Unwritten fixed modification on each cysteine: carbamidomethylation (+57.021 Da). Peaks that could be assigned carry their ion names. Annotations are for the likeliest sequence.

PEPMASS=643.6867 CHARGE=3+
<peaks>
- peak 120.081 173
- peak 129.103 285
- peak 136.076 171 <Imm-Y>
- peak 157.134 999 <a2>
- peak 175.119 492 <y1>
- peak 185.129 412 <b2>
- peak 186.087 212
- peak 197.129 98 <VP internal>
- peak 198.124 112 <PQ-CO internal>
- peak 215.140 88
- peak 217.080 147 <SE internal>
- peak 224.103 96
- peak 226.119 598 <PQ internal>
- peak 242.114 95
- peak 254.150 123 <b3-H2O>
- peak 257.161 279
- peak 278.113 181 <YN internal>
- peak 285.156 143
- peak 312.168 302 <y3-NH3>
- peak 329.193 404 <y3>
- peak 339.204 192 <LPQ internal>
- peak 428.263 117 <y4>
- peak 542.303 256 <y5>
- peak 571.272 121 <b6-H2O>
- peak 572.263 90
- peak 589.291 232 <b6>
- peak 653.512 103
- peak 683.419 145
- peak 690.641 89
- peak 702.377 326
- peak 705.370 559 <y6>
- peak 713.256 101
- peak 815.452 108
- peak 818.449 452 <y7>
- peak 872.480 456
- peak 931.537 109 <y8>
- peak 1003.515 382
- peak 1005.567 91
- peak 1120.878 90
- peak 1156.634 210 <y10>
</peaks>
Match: AISESTALPQILYNVPGR
ID confidence: 0.99
Not ruled out: none found
Mods: none | Calculated monoisotopic mass: 1928.0367 Da | Precursor mass error: +0.8 ppm | Bonds covered: 10 of 17 | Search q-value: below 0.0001 | Protein's organism: Proteus mirabilis | Observed mass: 1928.038 Da
Likely co-fragmented peptide: AGGVMGILGELDR (2+, m/z 644.34): 186.087 b3, 285.156 b4, 702.377 y6, 872.480 y8

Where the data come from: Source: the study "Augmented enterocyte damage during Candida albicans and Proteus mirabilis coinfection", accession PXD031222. Species in the dataset: Candida albicans and Proteus mirabilis HI4320. Sample conditions: strain: HI4320; medium: KBM cell culture medium; treatment: none (unconditioned medium); time: 5 h. Digestion was done with trypsin. Instrument = Q Exactive HF.